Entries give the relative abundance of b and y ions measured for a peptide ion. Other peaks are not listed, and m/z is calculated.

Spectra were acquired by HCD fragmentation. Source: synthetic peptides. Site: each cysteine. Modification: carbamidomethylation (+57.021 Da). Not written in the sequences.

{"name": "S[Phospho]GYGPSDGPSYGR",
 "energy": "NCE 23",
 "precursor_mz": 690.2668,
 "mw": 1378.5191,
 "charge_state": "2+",
 "mz": [175.119,232.140,388.090,395.204,445.112,468.215,496.725,578.257,579.289,636.310,744.224,751.337,801.245,838.369,935.422,992.443],
 "y": [40,140,529,70,190,170,450,150,120,320,40,170,20,60,539,999],
 "annotation": ["y1","y2","b3","y3","b4","y9++","y10++","y11++","y5","y6","b7","y7","b8","y8","y9","y10"]}

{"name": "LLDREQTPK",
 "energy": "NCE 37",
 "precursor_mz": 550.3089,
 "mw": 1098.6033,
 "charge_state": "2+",
 "mz": [147.113,227.175,244.166,342.202,345.213,378.206,379.711,428.730,437.225,473.272,493.767,498.303,627.346,755.405,758.416,856.452,873.442,986.527],
 "y": [250,80,999,20,70,20,80,20,20,20,60,80,140,260,30,460,140,80],
 "annotation": ["y1","b2","y2","b3","y3","b6++","y6++","b7++","y7++","y4","y8++","b4","b5","b6","y6","b7","y7","y8"]}

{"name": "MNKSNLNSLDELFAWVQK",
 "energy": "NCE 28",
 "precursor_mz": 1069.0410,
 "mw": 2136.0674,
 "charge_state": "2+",
 "mz": [147.113,275.171,374.186,374.240,461.218,560.319,575.261,631.356,688.345,778.425,802.388,891.509,946.499,1002.504,1003.521,1020.551,1117.531,1135.578,1248.662,1335.694,1449.737,1562.821],
 "y": [193,806,161,838,226,999,161,709,548,483,419,161,612,193,193,419,258,516,258,612,548,161],
 "annotation": ["y1","y2","b3","y3","b4","y4","b5","y5","b6","y6","b7","y7","y16++","b9","y17++","y8","b10","y9","y10","y11","y12","y13"]}

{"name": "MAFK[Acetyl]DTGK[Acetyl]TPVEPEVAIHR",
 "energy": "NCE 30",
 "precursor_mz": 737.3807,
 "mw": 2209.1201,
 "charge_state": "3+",
 "mz": [175.119,203.085,312.178,350.153,411.235,425.262,475.756,482.234,496.299,520.259,532.758,573.817,595.367,624.341,635.286,724.410,736.333,737.904,788.428,793.355,821.463,845.942,930.994,950.505,963.460,1004.529,1049.574,1064.508,1146.627,1247.674],
 "y": [70,110,70,40,290,50,20,40,130,70,70,220,120,80,60,60,60,30,20,40,999,40,30,380,100,50,80,140,480,70],
 "annotation": ["y1","b2","y2","b3","y7++","y3","y8++","b8++","y4","b4","b9++","y10++","y5","y11++","b5","y6","b6","y13++","y14++","b7","y7","y15++","y16++","y8","b8","y17++","y9","b9","y10","y11"]}

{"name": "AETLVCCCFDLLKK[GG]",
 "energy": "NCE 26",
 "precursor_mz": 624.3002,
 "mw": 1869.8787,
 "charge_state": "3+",
 "mz": [201.087,261.156,302.135,308.213,365.727,389.251,415.219,439.261,502.335,514.287,519.276,599.291,615.419,674.318,679.307,728.841,730.446,785.383,835.907,877.514,900.428,994.379,1037.545,1197.575,1256.474,1357.606,1369.558,1456.675],
 "y": [699,659,400,30,30,400,230,50,360,200,60,350,270,40,999,699,450,250,679,220,30,30,130,120,30,80,10,20],
 "annotation": ["b2","y1","b3","y4++","y5++","y2","b4","y6++","y3","b5","y7++","y8++","y4","b6","y9++","y10++","y5","y11++","y12++","y6","y13++","b8","y7","y8","b10","y9","b11","y10"]}

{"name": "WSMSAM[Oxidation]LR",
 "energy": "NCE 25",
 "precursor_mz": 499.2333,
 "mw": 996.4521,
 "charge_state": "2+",
 "mz": [175.119,274.119,288.203,297.157,362.678,405.159,435.238,492.191,506.276,593.308,724.348,811.380],
 "y": [40,370,70,20,60,20,90,20,190,669,999,739],
 "annotation": ["y1","b2","y2","y5++","y6++","b3","y3","b4","y4","y5","y6","y7"]}

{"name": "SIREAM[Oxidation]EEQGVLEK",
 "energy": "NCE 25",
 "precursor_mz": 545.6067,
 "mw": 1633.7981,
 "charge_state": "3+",
 "mz": [147.113,201.123,276.155,279.156,337.198,352.673,357.224,389.239,401.719,417.195,466.240,481.716,486.267,488.308,539.758,545.329,557.304,574.256,575.276,623.790,673.388,680.332,704.340,717.848,774.390,802.430,833.382,931.473,962.425,1090.483,1147.505,1246.573],
 "y": [237,169,203,51,85,356,85,305,17,457,34,508,51,85,85,796,390,169,17,102,999,34,474,491,17,305,423,339,203,17,51,17],
 "annotation": ["y1","b2","y2","b5++","y6++","b6++","b3","y3","y7++","b7++","y8++","b8++","b4","y4","y9++","y5","b5","b10++","y10++","b11++","y6","b12++","b6","y12++","y13++","y7","b7","y8","b8","b9","b10","b11"]}

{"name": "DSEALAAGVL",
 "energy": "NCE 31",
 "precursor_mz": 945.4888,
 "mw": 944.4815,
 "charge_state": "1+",
 "mz": [203.066,332.109,403.146,516.230,587.267,658.304,715.326,814.394],
 "y": [180,490,999,599,500,260,470,120],
 "annotation": ["b2","b3","b4","b5","b6","b7","b8","b9"]}

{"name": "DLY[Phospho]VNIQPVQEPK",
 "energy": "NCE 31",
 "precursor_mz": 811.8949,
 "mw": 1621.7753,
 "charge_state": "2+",
 "mz": [147.113,229.118,244.166,373.208,472.148,501.267,571.216,600.335,685.259,697.388,798.343,825.446,926.402,938.531,1052.573,1151.642,1394.672],
 "y": [30,250,200,40,899,120,190,30,160,999,180,230,20,170,430,270,60],
 "annotation": ["y1","b2","y2","y3","b3","y4","b4","y5","b5","y6","b6","y7","b7","y8","y9","y10","y11"]}

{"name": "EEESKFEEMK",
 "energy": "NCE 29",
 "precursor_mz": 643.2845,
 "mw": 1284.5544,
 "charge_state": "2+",
 "mz": [147.113,259.092,278.153,388.135,407.196,449.721,475.167,514.242,536.238,578.763,603.262,683.307,750.330,811.402,879.373,898.434,1008.416,1027.476,1139.456,1156.519],
 "y": [609,410,999,110,180,250,50,350,260,310,130,749,140,310,110,699,310,659,150,60],
 "annotation": ["y1","b2","y2","b3","y3","y7++","b4","y8++","y4","y9++","b5","y5","b6","y6","b7","y7","b8","y8","b9","y9"]}